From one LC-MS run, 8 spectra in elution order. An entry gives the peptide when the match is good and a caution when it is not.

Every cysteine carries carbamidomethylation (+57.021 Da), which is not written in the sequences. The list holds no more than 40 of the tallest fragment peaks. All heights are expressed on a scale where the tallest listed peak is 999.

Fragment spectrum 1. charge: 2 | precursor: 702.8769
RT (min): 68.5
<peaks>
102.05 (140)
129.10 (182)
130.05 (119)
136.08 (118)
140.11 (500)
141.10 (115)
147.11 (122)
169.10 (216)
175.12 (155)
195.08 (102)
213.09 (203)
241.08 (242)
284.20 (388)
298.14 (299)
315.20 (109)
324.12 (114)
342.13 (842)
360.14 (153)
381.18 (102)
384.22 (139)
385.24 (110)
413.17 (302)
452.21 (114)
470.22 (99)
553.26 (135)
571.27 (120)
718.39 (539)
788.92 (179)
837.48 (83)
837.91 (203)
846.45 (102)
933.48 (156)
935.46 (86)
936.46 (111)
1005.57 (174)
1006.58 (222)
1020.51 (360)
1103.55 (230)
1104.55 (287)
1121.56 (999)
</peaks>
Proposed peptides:
- VK[Propionyl]TSSQPGFLER (prob. 0.90)
Mods: propionylation on K2 | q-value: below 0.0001 | Protein's organism: Homo sapiens | Order not fixed by the main ion series: V1-K2, P7-E11
Labelled peaks:
1121.56 y(10)
718.39 y(6)
284.20 b(2)
1020.51 y(9)
1104.55 y(10)-H2O+i
1103.55 y(10)-H2O
933.48 y(8)
175.12 y(1)
102.05 Imm-E
385.24 b(3)
846.45 y(7)

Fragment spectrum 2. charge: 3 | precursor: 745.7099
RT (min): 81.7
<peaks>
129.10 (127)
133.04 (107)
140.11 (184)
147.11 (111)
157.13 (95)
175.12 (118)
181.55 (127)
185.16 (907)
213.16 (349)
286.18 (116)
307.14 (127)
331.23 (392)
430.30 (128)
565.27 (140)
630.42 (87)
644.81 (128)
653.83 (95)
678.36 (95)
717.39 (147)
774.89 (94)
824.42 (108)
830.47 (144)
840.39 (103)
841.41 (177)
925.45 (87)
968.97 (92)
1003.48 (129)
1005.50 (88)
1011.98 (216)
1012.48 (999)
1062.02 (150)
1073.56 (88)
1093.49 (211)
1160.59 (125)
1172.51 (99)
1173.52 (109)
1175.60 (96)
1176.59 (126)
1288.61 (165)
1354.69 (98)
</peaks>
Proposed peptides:
- IVSSSDVGHDEYSTQSLVK[Propionyl]K (prob. 0.40)
Labelled peaks:
185.16 a(2)
331.23 y(2)
213.16 b(2)
1011.98 y(18)^2
1003.48 y(18)-NH3^2
430.30 y(3)
129.10 y(1)-H2O
147.11 y(1)
630.42 y(5)

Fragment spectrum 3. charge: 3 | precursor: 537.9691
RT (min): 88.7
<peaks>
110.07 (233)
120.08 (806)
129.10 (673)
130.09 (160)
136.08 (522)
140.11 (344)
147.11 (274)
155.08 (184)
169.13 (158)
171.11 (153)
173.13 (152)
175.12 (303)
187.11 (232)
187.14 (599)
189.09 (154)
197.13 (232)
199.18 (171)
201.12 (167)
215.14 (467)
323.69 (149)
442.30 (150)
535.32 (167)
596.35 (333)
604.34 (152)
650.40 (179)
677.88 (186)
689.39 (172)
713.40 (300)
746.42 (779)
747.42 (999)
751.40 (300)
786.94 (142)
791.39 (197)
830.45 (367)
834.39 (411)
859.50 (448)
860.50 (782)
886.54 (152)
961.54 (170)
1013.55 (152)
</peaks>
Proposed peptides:
- TPQHVK[Propionyl]ITDFGLAK isolated at M+1 (prob. 0.40)
Labelled peaks:
747.42 b(6)
120.08 Imm-F
860.50 b(7)
746.42 y(13)-H2O^2
129.10 y(1)-H2O
751.40 y(7)
147.11 y(1)
110.07 Imm-H
961.54 b(8)
201.12 y(2)-NH3
535.32 y(5)
130.09 y(1)-NH3
171.11 a(2)

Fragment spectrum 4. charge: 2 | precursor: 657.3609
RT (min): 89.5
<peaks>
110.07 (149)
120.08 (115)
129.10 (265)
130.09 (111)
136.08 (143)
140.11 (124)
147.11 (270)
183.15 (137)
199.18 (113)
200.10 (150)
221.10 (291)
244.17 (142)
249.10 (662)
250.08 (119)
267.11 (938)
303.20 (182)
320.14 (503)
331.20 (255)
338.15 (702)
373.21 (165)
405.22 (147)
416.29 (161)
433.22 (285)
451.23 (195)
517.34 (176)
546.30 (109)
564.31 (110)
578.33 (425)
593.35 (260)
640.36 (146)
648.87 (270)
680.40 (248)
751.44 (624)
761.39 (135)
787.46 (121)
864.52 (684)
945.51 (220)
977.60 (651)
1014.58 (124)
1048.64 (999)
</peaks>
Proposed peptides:
- ASPIK[Propionyl]MDLAPSK (prob. 0.40)
Labelled peaks:
578.33 y(10)^2
147.11 y(1)
129.10 y(1)-H2O
331.20 y(3)
945.51 y(8)
761.39 y(7)
130.09 y(1)-NH3

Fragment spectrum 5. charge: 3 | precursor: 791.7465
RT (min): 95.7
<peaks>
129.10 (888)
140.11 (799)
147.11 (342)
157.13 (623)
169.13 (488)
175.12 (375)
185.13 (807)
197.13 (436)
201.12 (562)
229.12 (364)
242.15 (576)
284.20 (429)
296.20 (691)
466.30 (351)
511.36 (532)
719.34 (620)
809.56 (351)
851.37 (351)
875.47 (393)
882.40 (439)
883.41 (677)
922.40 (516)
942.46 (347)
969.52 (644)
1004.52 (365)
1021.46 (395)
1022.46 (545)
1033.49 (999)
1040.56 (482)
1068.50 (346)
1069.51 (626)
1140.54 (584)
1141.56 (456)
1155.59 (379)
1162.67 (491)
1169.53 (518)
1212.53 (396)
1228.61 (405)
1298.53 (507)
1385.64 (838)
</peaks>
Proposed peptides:
- LKGIVPLAK[Propionyl]VDCTANTNTCNK (prob. 0.35)
Labelled peaks:
129.10 y(1)-H2O
296.20 b(6)-NH3^2
883.41 y(15)^2
511.36 b(5)
922.40 y(8)
851.37 y(7)
147.11 y(1)

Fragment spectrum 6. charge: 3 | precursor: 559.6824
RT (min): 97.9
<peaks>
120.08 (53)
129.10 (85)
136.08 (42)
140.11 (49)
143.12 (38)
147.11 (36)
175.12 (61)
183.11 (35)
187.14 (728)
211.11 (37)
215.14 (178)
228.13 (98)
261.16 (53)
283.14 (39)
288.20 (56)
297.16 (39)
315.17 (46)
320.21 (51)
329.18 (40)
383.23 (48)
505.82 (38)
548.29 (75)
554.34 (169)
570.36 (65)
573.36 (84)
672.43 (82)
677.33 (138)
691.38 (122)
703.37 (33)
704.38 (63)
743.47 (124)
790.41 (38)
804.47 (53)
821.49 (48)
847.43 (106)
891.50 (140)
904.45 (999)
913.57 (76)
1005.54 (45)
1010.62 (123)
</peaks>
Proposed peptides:
- LKQSLPPGLAVK[Propionyl]ELK (prob. 0.85)
Mods: propionylation on K12 | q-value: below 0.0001 | Protein's organism: Homo sapiens | Order not fixed by the main ion series: L1-L5, K12-L14
Labelled peaks:
554.34 y(10)^2
743.47 y(6)
1010.62 y(9)
129.10 y(1)-H2O
573.36 y(4)
672.43 y(5)
913.57 y(8)
570.36 b(5)
804.47 b(8)-NH3
821.49 b(8)
329.18 int QSL
505.82 y(9)^2
147.11 y(1)

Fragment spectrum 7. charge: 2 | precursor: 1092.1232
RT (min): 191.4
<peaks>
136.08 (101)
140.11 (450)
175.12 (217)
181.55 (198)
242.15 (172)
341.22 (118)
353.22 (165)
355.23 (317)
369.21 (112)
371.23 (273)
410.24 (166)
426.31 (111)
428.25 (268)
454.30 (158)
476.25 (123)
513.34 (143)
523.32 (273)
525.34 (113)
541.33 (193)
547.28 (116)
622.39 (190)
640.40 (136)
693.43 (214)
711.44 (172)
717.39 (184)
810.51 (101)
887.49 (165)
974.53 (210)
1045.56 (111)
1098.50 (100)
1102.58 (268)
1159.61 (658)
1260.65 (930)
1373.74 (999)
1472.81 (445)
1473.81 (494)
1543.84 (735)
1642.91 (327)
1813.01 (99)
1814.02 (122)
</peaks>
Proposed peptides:
- SVK[Propionyl]GLVAVITGGASGLGLATAER (prob. 0.90)
Mods: propionylation on K3 | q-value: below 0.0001 | Protein's organism: Homo sapiens | Order not fixed by the main ion series: S1-K3, G15-L16, G17-L18, T20-E22
Labelled peaks:
1373.74 y(15)
1260.65 y(14)
1543.84 y(17)
1159.61 y(13)
1473.81 y(16)+i
1472.81 y(16)
1642.91 y(18)
355.23 int K[Propionyl]GL
523.32 b(5)-H2O
371.23 b(3)
428.25 b(4)
1102.58 y(12)
175.12 y(1)
693.43 b(7)-H2O
974.53 y(10)
541.33 b(5)
622.39 b(6)-H2O
717.39 y(7)
711.44 b(7)
242.15 int K[Propionyl]G
410.24 b(4)-H2O
353.22 b(3)-H2O
887.49 y(9)
454.30 int VK[Propionyl]GL
513.34 a(5)
640.40 b(6)
476.25 y(4)
1814.02 y(20)+i
341.22 int VK[Propionyl]G
547.28 y(5)
1045.56 y(11)
810.51 b(8)
1813.01 y(20)

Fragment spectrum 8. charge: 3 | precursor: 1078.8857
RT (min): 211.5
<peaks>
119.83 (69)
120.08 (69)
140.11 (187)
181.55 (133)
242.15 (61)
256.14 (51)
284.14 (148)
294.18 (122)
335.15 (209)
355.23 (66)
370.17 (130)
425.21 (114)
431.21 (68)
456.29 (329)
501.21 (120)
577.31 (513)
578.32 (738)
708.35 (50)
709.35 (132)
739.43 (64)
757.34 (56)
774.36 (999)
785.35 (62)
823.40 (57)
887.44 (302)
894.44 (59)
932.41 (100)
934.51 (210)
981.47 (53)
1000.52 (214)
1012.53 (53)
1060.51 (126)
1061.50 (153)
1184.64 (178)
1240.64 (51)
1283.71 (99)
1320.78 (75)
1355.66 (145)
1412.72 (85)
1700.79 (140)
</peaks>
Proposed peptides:
- QILVGDIGDTVEDPYTSFVK[Propionyl]LLPLNDCR isolated at M+1 (prob. 0.40)
Labelled peaks:
774.36 y(6)
887.44 y(7)
1000.52 y(8)
335.15 y(2)
1184.64 y(9)
1355.66 b(13)
1283.71 y(10)
120.08 Imm-F
355.23 b(3)
739.43 b(7)
242.15 b(2)
1012.53 b(10)
1240.64 b(12)

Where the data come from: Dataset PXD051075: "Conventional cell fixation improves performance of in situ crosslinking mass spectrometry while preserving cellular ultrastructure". The study's record names Escherichia coli and Homo sapiens. Digest: trypsin. Fragmentation was carried out by HCD, with Orbitrap Eclipse as the instrument.